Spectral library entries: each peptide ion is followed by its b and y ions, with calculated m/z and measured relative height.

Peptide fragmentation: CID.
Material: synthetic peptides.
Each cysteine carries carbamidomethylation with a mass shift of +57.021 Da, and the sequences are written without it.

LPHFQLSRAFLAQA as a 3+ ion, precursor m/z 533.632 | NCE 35
211.144 1 b2
218.114 3 y2
248.139 1 b4++
289.151 2 y3
312.169 7 b5++
348.203 1 b3
368.711 1 b6++
402.235 1 y4
412.227 1 b7++
432.240 4 y8++
488.782 14 y9++
490.277 4 b8++
525.796 1 b9++
599.330 10 b10++
620.340 2 y6
623.330 1 b5
626.346 1 y11++
655.872 23 b11++
691.391 40 b12++
694.875 1 y12++
736.414 1 b6
743.402 1 y13++
755.420 100 b13++
776.441 1 y7
823.446 1 b7
863.473 2 y8
976.557 1 y9
979.547 1 b8
1050.584 1 b9
1197.653 1 b10
1310.737 1 b11
1381.774 1 b12
1388.743 1 y12

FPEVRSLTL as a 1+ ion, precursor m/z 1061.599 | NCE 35
346.234 1 y3
374.171 3 b3
433.266 1 y4
473.239 2 b4
589.367 3 y5
629.341 13 b5
688.435 100 y6
716.373 3 b6
817.478 10 y7
829.457 4 b7
914.531 3 y8
930.504 11 b8

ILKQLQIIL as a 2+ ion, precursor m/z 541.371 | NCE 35
227.175 20 b2
242.168 8 b4++
245.186 20 y2
298.710 1 b5++
355.270 10 b3
358.270 8 y3
362.739 4 b6++
419.281 67 b7++
428.287 1 y7++
475.823 100 b8++
483.329 7 b4
484.829 3 y8++
486.329 18 y4
596.413 29 b5
599.413 2 y5
724.472 41 b6
727.471 6 y6
837.556 89 b7
855.566 29 y7
950.640 10 b8
968.650 2 y8

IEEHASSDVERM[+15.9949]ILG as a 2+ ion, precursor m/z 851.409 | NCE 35
243.134 1 b2
302.207 1 y3
372.177 2 b3
417.231 1 y7++
435.185 1 b8++
449.243 1 y4
509.235 5 b4
518.261 1 y9++
549.241 1 b10++
580.273 10 b5
597.295 1 y11++
605.344 5 y5
627.291 5 b11++
665.825 7 y12++
667.305 6 b6
700.809 32 b12++
730.346 8 y13++
734.387 6 y6
754.337 3 b7
757.351 64 b13++
794.867 4 y14++
813.893 100 b14++
833.455 34 y7
869.364 5 b8
948.482 2 y8
968.432 2 b9
1035.514 6 y9
1097.475 4 b10
1122.546 13 y10
1193.583 8 y11
1253.576 2 b11
1330.642 1 y12
1400.611 1 b12
1459.685 1 y13
1588.727 1 y14

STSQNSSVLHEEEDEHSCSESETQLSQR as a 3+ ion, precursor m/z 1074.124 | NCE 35
390.210 13 y3
404.178 2 b4
503.294 17 y4
518.221 2 b5
521.252 1 b10++
539.262 1 y9++
582.778 1 y10++
605.253 1 b6
631.352 12 y5
650.294 1 b12++
662.794 2 y11++
692.285 1 b7
706.310 2 y12++
714.815 2 b13++
732.400 28 y6
772.329 1 b14++
774.839 19 y13++
791.353 3 b8
836.850 2 b15++
839.360 30 y14++
861.442 15 y7
896.874 28 y15++
904.437 6 b9
905.380 33 b16++
948.474 77 y8
948.896 77 b17++
961.395 20 y16++
1025.916 29 y17++
1028.911 27 b18++
1041.496 28 b10
1077.517 4 y9
1090.438 10 y18++
1158.967 100 y19++
1164.549 47 y10
1170.539 14 b11
1180.464 4 b21++
1244.986 25 b22++
1295.510 12 b23++
1299.581 18 b12
1308.559 44 y22++
1324.580 45 y11
1352.075 36 y23++
1359.539 16 b24++
1411.612 74 y12
1428.624 19 b13
1459.597 3 b26++
1473.126 6 y25++
1523.626 11 b27++
1543.651 49 b14
1548.671 7 y13
1672.693 16 b15
1677.713 8 y14
1792.740 3 y15
1809.752 4 b16
1921.783 1 y16

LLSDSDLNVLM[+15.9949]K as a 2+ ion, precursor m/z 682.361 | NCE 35
227.175 12 b2
294.148 13 y2
314.207 5 b3
367.217 1 y6++
407.232 36 y3
429.234 7 b4
468.247 2 y8++
506.301 13 y4
516.266 5 b5
525.760 1 y9++
569.276 35 y10++
620.344 32 y5
625.818 10 y11++
631.293 13 b6
733.428 17 y6
744.377 13 b7
848.455 15 y7
858.420 6 b8
935.487 20 y8
957.489 28 b9
1050.514 15 y9
1070.573 13 b10
1137.546 100 y10
1217.608 11 b11
1250.630 1 y11

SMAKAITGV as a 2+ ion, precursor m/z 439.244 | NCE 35
175.108 9 y2
219.080 26 b2
245.128 1 b5++
276.155 16 y3
290.117 5 b3
294.689 1 y6++
330.208 1 y7++
352.194 1 b7++
380.705 5 b8++
389.239 3 y4
395.728 6 y8++
418.212 5 b4
460.277 3 y5
489.249 2 b5
588.372 10 y6
602.333 24 b6
659.409 100 y7
703.381 19 b7
760.402 14 b8
790.449 1 y8

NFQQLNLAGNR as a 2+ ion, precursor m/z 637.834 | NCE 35
262.119 15 b2
289.162 10 y2
346.183 87 y3
379.219 1 y7++
390.177 33 b3
417.220 100 y4
443.249 1 y8++
507.278 49 y9++
518.236 28 b4
530.305 49 y5
580.812 30 y10++
631.320 12 b5
644.347 83 y6
745.363 21 b6
757.432 76 y7
858.447 47 b7
885.490 91 y8
929.484 41 b8
986.505 7 b9
1013.549 60 y9
1100.548 9 b10
1160.617 1 y10

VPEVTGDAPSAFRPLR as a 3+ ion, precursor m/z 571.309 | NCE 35
175.119 1 y1
193.132 1 y3++
197.128 2 b2
271.182 1 y4++
288.203 1 y2
326.171 14 b3
380.235 1 y6++
385.256 1 y3
423.751 1 y7++
425.239 8 b4
472.277 6 y8++
507.796 43 y9++
526.287 5 b5
541.357 1 y4
565.309 7 y10++
583.309 1 b6
593.820 40 y11++
644.344 100 y12++
664.336 1 b13++
688.425 1 y5
693.878 58 y13++
698.336 10 b7
758.399 67 y14++
769.373 1 b8
769.404 1 b15++
806.926 17 y15++
846.494 1 y7
866.425 1 b9
943.547 1 y8
1014.584 1 y9
1171.563 1 b12